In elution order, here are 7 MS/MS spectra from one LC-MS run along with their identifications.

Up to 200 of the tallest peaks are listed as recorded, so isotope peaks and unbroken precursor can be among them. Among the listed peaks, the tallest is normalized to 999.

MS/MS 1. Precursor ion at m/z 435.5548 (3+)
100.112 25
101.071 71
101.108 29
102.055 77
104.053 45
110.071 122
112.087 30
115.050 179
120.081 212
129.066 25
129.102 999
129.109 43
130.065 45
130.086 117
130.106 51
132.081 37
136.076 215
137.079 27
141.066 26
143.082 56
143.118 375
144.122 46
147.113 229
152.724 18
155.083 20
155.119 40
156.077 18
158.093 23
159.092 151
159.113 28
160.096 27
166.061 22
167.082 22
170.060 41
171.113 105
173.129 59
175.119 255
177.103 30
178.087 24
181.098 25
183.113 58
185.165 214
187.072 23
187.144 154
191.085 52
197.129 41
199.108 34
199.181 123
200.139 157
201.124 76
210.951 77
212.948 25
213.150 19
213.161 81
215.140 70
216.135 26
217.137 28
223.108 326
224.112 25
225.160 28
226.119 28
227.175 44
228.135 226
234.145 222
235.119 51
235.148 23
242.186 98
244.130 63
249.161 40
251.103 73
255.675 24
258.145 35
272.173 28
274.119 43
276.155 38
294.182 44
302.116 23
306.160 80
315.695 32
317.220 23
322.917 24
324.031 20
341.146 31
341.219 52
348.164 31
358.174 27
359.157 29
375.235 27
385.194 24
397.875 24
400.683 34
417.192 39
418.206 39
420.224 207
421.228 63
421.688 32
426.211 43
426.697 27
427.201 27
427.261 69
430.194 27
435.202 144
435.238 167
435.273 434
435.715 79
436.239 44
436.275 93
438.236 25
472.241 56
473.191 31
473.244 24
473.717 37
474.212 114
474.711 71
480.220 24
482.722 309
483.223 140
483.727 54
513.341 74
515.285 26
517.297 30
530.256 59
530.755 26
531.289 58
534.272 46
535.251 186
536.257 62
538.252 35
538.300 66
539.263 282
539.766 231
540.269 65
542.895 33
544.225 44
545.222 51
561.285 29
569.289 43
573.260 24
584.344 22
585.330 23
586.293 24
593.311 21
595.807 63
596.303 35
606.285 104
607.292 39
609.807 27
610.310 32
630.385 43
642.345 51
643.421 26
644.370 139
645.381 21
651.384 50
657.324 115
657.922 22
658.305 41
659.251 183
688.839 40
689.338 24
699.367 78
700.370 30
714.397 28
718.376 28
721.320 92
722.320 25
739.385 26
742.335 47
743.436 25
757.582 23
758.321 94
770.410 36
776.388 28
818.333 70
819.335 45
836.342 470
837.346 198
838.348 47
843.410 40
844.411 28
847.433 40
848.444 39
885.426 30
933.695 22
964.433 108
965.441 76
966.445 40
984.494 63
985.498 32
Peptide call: GGLLKDDADWSK
Confidence: 0.99
Precursor error: +1.3 ppm
Cleavages seen: 10 of 11
Residues the ladder does not order: none
Peak assignments: 101.108 [immonium K], 115.050 [b2], 129.102 [y1-H2O], 130.086 [y1-NH3], 147.113 [y1], 159.092 [immonium W], 160.096 [immonium W+i], 200.139 [a3], 216.135 [y2-H2O], 228.135 [b3], 234.145 [y2], 235.148 [y2+i], 341.219 [b4], 359.157 [int KDD], 420.224 [y3], 421.228 [y3+i], 430.194 [int KDDA], 472.241 [int LKDD], 473.244 [int LKDD+i], 473.717 [y8-H2O²⁺], 474.212 [y8-NH3²⁺], 474.711 [y8-NH3²⁺+i], 482.722 [y8²⁺], 483.223 [y8²⁺+i], 483.727 [y8²⁺+2i], 530.256 [y9-H2O²⁺], 530.755 [y9-H2O²⁺+i], 535.251 [y4], 536.257 [y4+i], 539.263 [y9²⁺], 539.766 [y9²⁺+i], 540.269 [y9²⁺+2i], 584.344 [b6], 595.807 [y10²⁺], 596.303 [y10²⁺+i], 606.285 [y5], 607.292 [y5+i], 699.367 [b7], 700.370 [b7+i], 721.320 [y6], 722.320 [y6+i], 770.410 [b8], 818.333 [y7-H2O], 819.335 [y7-H2O+i], 836.342 [y7], 837.346 [y7+i], 838.348 [y7+2i], 885.426 [b9], 964.433 [y8], 965.441 [y8+i], 966.445 [y8+2i]

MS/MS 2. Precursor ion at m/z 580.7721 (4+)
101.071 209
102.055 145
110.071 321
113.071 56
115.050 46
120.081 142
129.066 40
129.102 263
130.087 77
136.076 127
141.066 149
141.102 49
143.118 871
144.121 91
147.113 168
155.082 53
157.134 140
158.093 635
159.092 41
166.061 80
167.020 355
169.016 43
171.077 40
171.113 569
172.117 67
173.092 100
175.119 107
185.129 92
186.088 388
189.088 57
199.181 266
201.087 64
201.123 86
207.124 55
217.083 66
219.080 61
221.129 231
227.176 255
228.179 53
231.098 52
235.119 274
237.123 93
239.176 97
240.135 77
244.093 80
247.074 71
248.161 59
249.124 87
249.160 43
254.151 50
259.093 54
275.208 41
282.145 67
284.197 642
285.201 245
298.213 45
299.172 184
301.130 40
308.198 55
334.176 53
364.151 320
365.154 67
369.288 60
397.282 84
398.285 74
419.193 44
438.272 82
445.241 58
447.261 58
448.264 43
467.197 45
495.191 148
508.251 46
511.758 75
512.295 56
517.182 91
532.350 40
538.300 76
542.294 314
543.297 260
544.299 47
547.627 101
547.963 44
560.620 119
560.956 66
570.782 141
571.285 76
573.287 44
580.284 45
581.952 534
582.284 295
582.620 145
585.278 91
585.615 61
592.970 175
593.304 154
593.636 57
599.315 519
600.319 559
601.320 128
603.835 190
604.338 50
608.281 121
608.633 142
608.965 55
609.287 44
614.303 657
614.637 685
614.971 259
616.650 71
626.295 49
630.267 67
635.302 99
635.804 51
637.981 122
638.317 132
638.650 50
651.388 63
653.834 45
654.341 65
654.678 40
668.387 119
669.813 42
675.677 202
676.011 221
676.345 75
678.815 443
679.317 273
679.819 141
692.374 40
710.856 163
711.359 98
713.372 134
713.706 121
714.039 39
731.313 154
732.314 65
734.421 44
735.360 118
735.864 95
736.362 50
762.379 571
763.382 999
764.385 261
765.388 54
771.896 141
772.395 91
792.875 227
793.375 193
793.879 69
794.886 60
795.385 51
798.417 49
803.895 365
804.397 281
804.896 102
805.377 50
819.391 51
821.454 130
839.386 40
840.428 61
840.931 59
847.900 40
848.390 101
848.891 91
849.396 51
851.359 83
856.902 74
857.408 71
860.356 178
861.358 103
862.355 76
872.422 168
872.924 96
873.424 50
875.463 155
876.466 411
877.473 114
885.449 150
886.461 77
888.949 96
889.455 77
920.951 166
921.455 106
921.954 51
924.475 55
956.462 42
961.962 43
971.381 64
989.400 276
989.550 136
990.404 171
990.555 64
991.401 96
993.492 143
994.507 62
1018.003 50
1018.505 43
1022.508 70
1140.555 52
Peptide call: TFDMIQDLSESENKEDYKK
Confidence: 0.99
Precursor error: +0.7 ppm
Cleavages seen: 13 of 18
Residues the ladder does not order: T1-F2, S11-E12, N13-D16
Peak assignments: 101.071 [immonium Q], 102.055 [immonium E], 120.081 [immonium F], 129.102 [y1-H2O], 130.087 [y1-NH3], 136.076 [immonium Y], 147.113 [y1], 221.129 [a2], 249.124 [b2], 275.208 [y2], 364.151 [b3], 365.154 [b3+i], 438.272 [y3], 467.197 [a4], 495.191 [b4], 570.782 [y9²⁺], 571.285 [y9²⁺+i], 580.284 [a5], 608.281 [b5], 609.287 [b5+i], 626.295 [y10-H2O²⁺], 635.302 [y10²⁺], 635.804 [y10²⁺+i], 669.813 [y11-H2O²⁺], 678.815 [y11²⁺], 679.317 [y11²⁺+i], 679.819 [y11²⁺+2i], 735.360 [y12²⁺], 735.864 [y12²⁺+i], 736.362 [y12²⁺+2i], 792.875 [y13²⁺], 793.375 [y13²⁺+i], 793.879 [y13²⁺+2i], 847.900 [y14-H2O²⁺], 848.390 [y14-NH3²⁺], 848.891 [y14-NH3²⁺+i], 849.396 [y14-NH3²⁺+2i], 851.359 [b7], 856.902 [y14²⁺], 857.408 [y14²⁺+i], 924.475 [y7], 1140.555 [y9]

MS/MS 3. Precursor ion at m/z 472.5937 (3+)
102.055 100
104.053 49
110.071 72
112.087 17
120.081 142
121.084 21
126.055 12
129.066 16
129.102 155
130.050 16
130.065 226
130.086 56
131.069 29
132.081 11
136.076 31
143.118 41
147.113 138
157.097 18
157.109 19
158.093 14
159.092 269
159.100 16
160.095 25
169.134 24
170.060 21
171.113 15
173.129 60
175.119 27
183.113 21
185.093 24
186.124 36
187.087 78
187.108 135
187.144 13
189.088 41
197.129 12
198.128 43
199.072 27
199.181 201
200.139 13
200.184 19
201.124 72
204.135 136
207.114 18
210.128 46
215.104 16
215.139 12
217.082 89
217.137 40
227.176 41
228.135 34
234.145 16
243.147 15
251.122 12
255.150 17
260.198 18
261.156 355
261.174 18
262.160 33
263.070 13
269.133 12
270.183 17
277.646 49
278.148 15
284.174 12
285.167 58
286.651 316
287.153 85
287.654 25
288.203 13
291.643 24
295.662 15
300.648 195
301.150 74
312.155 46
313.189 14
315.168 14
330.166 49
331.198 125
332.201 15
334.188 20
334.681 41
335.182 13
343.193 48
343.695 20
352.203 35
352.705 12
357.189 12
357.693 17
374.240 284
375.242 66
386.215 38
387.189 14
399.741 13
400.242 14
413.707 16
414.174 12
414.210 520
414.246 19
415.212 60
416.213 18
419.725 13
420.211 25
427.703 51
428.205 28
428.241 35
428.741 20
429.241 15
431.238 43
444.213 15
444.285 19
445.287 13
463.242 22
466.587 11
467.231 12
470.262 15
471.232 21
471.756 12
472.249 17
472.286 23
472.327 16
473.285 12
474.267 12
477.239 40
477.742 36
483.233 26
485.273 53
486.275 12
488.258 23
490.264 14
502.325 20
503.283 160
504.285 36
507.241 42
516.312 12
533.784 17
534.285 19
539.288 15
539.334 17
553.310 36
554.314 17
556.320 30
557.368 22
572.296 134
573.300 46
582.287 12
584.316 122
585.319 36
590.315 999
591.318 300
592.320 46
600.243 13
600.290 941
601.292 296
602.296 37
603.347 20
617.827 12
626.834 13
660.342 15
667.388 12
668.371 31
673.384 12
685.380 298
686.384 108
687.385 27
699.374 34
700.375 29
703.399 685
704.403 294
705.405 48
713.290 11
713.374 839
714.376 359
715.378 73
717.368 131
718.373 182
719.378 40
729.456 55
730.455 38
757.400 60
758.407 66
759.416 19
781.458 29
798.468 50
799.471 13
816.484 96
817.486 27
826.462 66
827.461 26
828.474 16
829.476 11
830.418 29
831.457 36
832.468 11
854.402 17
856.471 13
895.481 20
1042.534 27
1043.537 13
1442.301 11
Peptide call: RQEWLLSELGGK
Confidence: 0.99
Precursor error: +1.7 ppm
Cleavages seen: 10 of 11
Residues the ladder does not order: R1-Q2
Peak assignments: 102.055 [immonium E], 112.087 [immonium R-NH3], 129.102 [y1-H2O], 130.086 [y1-NH3], 143.118 [int LG-CO], 147.113 [y1], 159.092 [immonium W], 160.095 [immonium W+i], 171.113 [int LG], 173.129 [int LS-CO], 183.113 [int LS-H2O], 186.124 [y2-H2O], 187.108 [y2-NH3], 189.088 [int SE-CO], 199.072 [int SE-H2O], 199.181 [int LL-CO], 200.184 [int LL-CO+i], 201.124 [int LS], 204.135 [y2], 217.082 [int SE], 227.176 [int LL], 228.135 [int LGG], 243.147 [y3-H2O], 261.156 [y3], 262.160 [y3+i], 285.167 [b2], 291.643 [b4-H2O²⁺], 295.662 [y6²⁺], 300.648 [b4²⁺], 301.150 [b4²⁺+i], 312.155 [int LSE-H2O], 330.166 [int LSE], 352.203 [y7²⁺], 352.705 [y7²⁺+i], 357.189 [b5²⁺], 374.240 [y4], 375.242 [y4+i], 386.215 [a3], 387.189 [int SELG], 399.741 [y8-H2O²⁺], 414.210 [b3], 415.212 [b3+i], 416.213 [b3+2i], 466.587 [precursor-H2O³⁺], 485.273 [y5-H2O], 486.275 [y5-H2O+i], 503.283 [y5], 504.285 [y5+i], 572.296 [a4], 573.300 [a4+i], 590.315 [y6], 591.318 [y6+i], 592.320 [y6+2i], 600.290 [b4], 601.292 [b4+i], 602.296 [b4+2i], 685.380 [a5], 686.384 [a5+i], 687.385 [a5+2i], 703.399 [y7], 704.403 [y7+i], 705.405 [y7+2i], 713.374 [b5], 714.376 [b5+i], 715.378 [b5+2i], 798.468 [y8-H2O], 799.471 [y8-H2O+i], 816.484 [y8], 817.486 [y8+i], 826.462 [b6], 827.461 [b6+i], 895.481 [b7-H2O], 1042.534 [b8], 1043.537 [b8+i]

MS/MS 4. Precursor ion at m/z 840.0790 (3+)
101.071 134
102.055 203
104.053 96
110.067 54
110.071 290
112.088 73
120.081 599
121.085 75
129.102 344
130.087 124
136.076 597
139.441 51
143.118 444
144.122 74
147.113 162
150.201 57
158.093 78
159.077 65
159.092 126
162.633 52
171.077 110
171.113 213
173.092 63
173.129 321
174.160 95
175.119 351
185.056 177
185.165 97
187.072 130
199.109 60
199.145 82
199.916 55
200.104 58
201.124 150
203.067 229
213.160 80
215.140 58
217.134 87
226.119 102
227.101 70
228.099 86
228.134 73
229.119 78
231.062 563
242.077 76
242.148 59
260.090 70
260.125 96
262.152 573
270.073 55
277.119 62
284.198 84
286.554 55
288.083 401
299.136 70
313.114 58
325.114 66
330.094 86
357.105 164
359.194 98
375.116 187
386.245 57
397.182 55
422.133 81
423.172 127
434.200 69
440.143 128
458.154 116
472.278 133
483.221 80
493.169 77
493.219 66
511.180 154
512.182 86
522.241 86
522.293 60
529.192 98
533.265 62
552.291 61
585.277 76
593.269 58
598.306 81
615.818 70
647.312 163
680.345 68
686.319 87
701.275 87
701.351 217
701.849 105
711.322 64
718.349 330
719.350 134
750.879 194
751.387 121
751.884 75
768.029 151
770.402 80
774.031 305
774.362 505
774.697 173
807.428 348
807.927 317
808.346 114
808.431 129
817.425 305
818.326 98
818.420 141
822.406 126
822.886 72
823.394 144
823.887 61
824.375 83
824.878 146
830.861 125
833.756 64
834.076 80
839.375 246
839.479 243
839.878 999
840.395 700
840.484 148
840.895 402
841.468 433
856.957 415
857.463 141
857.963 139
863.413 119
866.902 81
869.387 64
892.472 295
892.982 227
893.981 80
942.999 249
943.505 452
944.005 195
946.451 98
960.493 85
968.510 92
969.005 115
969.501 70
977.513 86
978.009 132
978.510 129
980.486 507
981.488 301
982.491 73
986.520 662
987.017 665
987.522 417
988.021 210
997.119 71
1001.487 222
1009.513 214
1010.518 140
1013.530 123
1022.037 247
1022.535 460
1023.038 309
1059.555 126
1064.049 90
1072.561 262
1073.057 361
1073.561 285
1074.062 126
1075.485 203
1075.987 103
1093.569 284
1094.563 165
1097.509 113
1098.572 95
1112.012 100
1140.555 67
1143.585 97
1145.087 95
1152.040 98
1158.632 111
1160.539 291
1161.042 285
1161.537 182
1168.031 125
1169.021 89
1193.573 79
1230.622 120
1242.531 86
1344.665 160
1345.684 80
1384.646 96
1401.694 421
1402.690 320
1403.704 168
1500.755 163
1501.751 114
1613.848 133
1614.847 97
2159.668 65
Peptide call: DDGSTASTAVLVGNHLYVANVGDSR
Confidence: 0.99
Precursor error: +2.2 ppm
Cleavages seen: 22 of 24
Residues the ladder does not order: G22-D23
Peak assignments: 110.071 [immonium H], 112.088 [immonium R-NH3], 136.076 [immonium Y], 143.118 [int AV-CO], 144.122 [int AV-CO+i], 158.093 [y1-NH3], 159.077 [int AS], 171.113 [int AV], 173.092 [int TA], 175.119 [y1], 185.165 [int VL-CO], 203.067 [a2], 213.160 [int VL], 231.062 [b2], 260.090 [a3], 260.125 [int STA], 262.152 [y2], 270.073 [b3-H2O], 284.198 [int AVL], 288.083 [b3], 357.105 [b4-H2O], 359.194 [int STAV], 375.116 [b4], 434.200 [y4], 458.154 [b5-H2O], 529.192 [b6-H2O], 533.265 [y5], 615.818 [y11²⁺], 647.312 [y6], 701.351 [y13²⁺], 701.849 [y13²⁺+i], 718.349 [y7], 719.350 [y7+i], 750.879 [y14²⁺], 751.387 [y14²⁺+i], 751.884 [y14²⁺+2i], 807.428 [y15²⁺], 807.927 [y15²⁺+i], 808.431 [y15²⁺+2i], 817.425 [y8], 834.076 [precursor-H2O³⁺], 856.957 [y16²⁺], 857.463 [y16²⁺+i], 857.963 [y16²⁺+2i], 892.472 [y17²⁺], 942.999 [y18²⁺], 943.505 [y18²⁺+i], 944.005 [y18²⁺+2i], 977.513 [y19-H2O²⁺], 978.009 [y19-NH3²⁺], 978.510 [y19-NH3²⁺+i], 980.486 [y9], 981.488 [y9+i], 982.491 [y9+2i], 986.520 [y19²⁺], 987.017 [y19²⁺+i], 987.522 [y19²⁺+2i], 988.021 [y19²⁺+3i], 1013.530 [y20-NH3²⁺], 1022.037 [y20²⁺], 1022.535 [y20²⁺+i], 1023.038 [y20²⁺+2i], 1064.049 [y21-NH3²⁺], 1072.561 [y21²⁺], 1073.057 [y21²⁺+i], 1073.561 [y21²⁺+2i], 1074.062 [y21²⁺+3i], 1093.569 [y10], 1094.563 [y10+i], 1193.573 [y24-NH3²⁺], 1230.622 [y11], 1344.665 [y12], 1384.646 [y13-NH3], 1401.694 [y13], 1402.690 [y13+i], 1403.704 [y13+2i], 1500.755 [y14], 1501.751 [y14+i], 1613.848 [y15], 1614.847 [y15+i]

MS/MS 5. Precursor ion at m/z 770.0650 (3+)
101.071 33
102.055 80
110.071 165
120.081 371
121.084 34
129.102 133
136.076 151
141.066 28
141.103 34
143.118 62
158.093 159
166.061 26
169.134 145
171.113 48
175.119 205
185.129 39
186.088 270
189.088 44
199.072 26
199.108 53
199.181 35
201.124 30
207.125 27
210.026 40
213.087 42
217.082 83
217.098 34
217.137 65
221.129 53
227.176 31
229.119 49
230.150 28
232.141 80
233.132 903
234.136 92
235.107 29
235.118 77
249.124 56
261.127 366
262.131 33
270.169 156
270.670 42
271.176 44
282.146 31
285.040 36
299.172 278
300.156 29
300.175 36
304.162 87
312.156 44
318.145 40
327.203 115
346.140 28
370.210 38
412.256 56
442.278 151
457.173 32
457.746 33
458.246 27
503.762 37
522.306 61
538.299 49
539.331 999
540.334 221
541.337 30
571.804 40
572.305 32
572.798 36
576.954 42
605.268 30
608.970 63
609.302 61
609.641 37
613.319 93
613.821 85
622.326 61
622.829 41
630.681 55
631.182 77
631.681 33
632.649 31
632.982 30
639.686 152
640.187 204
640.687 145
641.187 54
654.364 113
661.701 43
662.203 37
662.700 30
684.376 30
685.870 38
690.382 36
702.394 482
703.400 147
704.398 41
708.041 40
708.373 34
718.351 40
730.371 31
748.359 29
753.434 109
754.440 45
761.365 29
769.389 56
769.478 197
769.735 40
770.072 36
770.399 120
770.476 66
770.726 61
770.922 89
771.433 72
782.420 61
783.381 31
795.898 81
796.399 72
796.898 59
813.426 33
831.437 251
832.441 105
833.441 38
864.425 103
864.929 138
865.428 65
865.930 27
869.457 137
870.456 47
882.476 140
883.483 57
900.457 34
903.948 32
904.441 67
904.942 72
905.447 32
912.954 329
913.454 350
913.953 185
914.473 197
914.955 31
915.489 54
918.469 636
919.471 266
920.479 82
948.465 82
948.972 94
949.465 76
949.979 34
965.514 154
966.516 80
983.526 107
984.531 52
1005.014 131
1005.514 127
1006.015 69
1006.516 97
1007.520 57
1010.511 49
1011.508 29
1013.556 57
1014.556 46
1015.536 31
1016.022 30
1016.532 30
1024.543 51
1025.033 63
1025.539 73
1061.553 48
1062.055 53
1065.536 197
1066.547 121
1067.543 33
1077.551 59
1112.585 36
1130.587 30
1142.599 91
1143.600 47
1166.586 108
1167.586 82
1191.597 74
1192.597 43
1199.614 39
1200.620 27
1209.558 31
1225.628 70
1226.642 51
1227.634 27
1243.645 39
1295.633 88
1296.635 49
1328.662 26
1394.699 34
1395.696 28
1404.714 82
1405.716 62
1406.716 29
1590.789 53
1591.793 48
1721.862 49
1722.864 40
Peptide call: M(ox)IPTKPMVVETFSEYPPLGR
Confidence: 0.99
Precursor error: +3.8 ppm
Cleavages seen: 14 of 19
Residues the ladder does not order: M1-I2, P3-K5, M7-V8, P17-L18
Peak assignments: 102.055 [immonium E], 120.081 [immonium F], 121.084 [immonium F+i], 136.076 [immonium Y], 143.118 [int LG-CO], 158.093 [y1-NH3], 171.113 [int LG], 175.119 [y1], 189.088 [int SE-CO], 199.072 [int SE-H2O], 199.108 [int PT], 201.124 [int VE-CO], 217.082 [int SE], 217.098 [int FS-H2O], 221.129 [int TF-CO], 229.119 [int VE], 230.150 [int TK], 232.141 [y2], 233.132 [a2], 234.136 [a2+i], 235.107 [int FS], 249.124 [int TF], 261.127 [b2], 262.131 [b2+i], 270.169 [y5²⁺], 270.670 [y5²⁺+i], 327.203 [int PTK], 442.278 [y4], 457.746 [b8²⁺], 458.246 [int TKPM], 522.306 [y5-NH3], 539.331 [y5], 540.334 [y5+i], 541.337 [y5+2i], 571.804 [b10²⁺], 572.305 [b10²⁺+i], 613.319 [b11-H2O²⁺], 613.821 [b11-H2O²⁺+i], 622.326 [b11²⁺], 622.829 [b11²⁺+i], 654.364 [int PTKPMV], 684.376 [b6], 702.394 [y6], 703.400 [y6+i], 704.398 [y6+2i], 730.371 [b13-H2O²⁺], 813.426 [y7-H2O], 831.437 [y7], 832.441 [y7+i], 833.441 [y7+2i], 900.457 [y8-H2O], 918.469 [y8], 919.471 [y8+i], 920.479 [y8+2i], 1013.556 [b9], 1014.556 [b9+i], 1016.022 [y18-NH3²⁺], 1016.532 [y18-NH3²⁺+i], 1065.536 [y9], 1066.547 [y9+i], 1067.543 [y9+2i], 1142.599 [b10], 1143.600 [b10+i], 1166.586 [y10], 1167.586 [y10+i], 1225.628 [b11-H2O], 1226.642 [b11-H2O+i], 1243.645 [b11], 1295.633 [y11], 1296.635 [y11+i], 1394.699 [y12], 1395.696 [y12+i], 1721.862 [y15], 1722.864 [y15+i]

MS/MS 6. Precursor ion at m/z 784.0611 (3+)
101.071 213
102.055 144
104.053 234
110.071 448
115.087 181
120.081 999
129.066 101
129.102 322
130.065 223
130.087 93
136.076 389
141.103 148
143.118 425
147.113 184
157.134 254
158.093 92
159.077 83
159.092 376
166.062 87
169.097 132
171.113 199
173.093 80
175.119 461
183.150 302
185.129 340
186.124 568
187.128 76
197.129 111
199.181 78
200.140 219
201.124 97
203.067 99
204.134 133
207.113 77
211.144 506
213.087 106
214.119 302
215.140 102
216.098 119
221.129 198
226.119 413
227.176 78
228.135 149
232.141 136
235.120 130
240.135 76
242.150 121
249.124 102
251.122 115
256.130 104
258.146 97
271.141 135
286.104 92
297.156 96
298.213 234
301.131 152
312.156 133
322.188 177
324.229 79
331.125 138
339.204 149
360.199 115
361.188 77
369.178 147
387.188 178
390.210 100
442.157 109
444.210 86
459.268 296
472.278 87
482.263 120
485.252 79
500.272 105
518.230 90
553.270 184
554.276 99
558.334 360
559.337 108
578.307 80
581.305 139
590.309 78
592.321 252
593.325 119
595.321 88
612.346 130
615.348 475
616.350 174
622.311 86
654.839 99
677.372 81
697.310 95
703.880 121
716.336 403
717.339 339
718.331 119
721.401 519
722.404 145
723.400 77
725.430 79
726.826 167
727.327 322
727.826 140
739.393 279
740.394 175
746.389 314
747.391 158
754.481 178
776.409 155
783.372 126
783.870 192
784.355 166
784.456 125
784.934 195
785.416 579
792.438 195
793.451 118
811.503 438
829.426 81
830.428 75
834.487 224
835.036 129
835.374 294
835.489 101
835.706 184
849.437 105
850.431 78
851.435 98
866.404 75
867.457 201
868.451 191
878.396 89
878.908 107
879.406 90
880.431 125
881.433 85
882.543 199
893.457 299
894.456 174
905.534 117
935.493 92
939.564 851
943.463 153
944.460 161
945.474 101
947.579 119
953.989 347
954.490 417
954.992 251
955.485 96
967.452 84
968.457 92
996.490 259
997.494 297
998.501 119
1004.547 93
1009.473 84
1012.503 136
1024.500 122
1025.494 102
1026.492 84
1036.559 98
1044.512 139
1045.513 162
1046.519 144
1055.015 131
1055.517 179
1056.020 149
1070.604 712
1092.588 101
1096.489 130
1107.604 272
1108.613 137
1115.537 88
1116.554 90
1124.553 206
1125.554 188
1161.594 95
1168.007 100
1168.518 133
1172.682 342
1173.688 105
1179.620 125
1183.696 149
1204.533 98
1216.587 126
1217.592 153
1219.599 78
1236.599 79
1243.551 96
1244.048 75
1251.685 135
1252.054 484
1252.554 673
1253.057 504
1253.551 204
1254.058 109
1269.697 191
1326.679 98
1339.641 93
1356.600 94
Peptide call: AGLSDPNRPIASFMFMGPTGVGK
Confidence: 0.90
Precursor error: +0.2 ppm
Cleavages seen: 11 of 22
Residues the ladder does not order: A1-G2, S4-D5, P6-A11, G17-V21
Peak assignments: 101.071 [a2], 104.053 [immonium M], 120.081 [immonium F], 129.066 [b2], 129.102 [y1-H2O], 130.087 [y1-NH3], 147.113 [y1], 186.124 [y2-H2O], 187.128 [y2-H2O+i], 204.134 [y2], 242.150 [b3], 444.210 [b5], 581.305 [b12-H2O²⁺], 590.309 [b12²⁺], 615.348 [y7], 616.350 [y7+i], 654.839 [b13-H2O²⁺], 746.389 [y8], 747.391 [y8+i], 893.457 [y9], 894.456 [y9+i], 953.989 [y18²⁺], 954.490 [y18²⁺+i], 954.992 [y18²⁺+2i], 1024.500 [y10], 1055.015 [y20²⁺], 1055.517 [y20²⁺+i], 1056.020 [y20²⁺+2i], 1092.588 [b11], 1161.594 [b12-H2O], 1179.620 [b12], 1326.679 [b13]

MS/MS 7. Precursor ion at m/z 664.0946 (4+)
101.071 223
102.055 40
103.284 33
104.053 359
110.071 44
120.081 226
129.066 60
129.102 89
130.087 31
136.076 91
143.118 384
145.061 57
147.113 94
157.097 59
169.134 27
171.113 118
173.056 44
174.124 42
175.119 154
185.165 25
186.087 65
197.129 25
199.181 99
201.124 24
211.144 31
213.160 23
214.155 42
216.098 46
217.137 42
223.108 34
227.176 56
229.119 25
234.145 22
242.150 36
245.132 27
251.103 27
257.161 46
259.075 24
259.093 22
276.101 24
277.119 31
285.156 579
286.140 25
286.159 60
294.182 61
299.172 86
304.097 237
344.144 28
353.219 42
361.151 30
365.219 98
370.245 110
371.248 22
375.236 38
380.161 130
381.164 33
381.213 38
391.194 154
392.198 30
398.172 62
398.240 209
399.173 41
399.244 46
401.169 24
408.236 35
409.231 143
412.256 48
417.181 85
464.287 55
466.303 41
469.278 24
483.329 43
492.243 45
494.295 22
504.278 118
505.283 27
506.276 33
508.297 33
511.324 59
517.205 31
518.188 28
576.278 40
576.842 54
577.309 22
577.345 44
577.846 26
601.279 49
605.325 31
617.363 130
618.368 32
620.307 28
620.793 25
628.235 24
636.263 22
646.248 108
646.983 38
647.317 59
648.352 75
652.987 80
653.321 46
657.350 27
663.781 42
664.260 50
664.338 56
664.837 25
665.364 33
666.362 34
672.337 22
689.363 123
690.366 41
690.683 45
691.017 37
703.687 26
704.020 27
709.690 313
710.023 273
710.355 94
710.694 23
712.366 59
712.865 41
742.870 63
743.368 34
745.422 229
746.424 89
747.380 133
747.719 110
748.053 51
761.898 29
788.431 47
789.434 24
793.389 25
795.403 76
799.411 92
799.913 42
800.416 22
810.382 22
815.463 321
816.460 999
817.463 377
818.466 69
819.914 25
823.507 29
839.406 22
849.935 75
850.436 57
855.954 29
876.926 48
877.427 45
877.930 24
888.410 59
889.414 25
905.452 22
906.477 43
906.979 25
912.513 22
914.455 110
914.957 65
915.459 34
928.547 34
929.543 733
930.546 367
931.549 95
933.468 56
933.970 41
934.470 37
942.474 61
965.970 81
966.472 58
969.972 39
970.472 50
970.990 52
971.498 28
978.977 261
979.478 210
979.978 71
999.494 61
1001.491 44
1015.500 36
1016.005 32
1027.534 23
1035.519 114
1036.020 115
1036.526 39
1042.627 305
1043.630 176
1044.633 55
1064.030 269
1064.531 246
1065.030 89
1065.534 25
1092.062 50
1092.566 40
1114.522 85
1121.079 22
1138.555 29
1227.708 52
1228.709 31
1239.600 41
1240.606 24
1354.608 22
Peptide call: AKDFNIVLDDVAITHLSYGAEFSK
Confidence: 0.90
Precursor error: +2.2 ppm
Cleavages seen: 13 of 23
Residues the ladder does not order: A1-N5, A12-I13, S17-E21
Peak assignments: 102.055 [immonium E], 110.071 [immonium H], 120.081 [immonium F], 129.102 [y1-H2O], 130.087 [y1-NH3], 136.076 [immonium Y], 147.113 [y1], 223.108 [b4-NH3²⁺], 234.145 [y2], 381.213 [y3], 492.243 [y4-H2O], 576.278 [b5], 620.307 [y11²⁺], 672.337 [b6-NH3], 689.363 [b6], 690.366 [b6+i], 712.366 [y13²⁺], 712.865 [y13²⁺+i], 761.898 [y14²⁺], 788.431 [b7], 789.434 [b7+i], 876.926 [y16²⁺], 877.427 [y16²⁺+i], 877.930 [y16²⁺+2i], 888.410 [y8], 889.414 [y8+i], 933.468 [y17²⁺], 933.970 [y17²⁺+i], 934.470 [y17²⁺+2i], 1001.491 [y9], 1138.555 [y10], 1239.600 [y11], 1240.606 [y11+i]

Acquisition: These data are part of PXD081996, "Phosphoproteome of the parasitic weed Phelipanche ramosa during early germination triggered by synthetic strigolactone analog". The study examines protein phosphorylation changes in conditioned seeds of the root parasitic weed branched broomrape during early germination induced by the synthetic strigolactone analog rac-GR24. Conditioned seeds were treated with GR24 or water for 30 min and 6 h, and peptides before and after phosphopeptide enrichment were profiled. Only one run is deposited here. Conditions of this sample: organism: Phelipanche ramosa; material: seeds. The proteins were cleaved with trypsin. Precursors were fragmented using HCD; instrument: Orbitrap Exploris 240.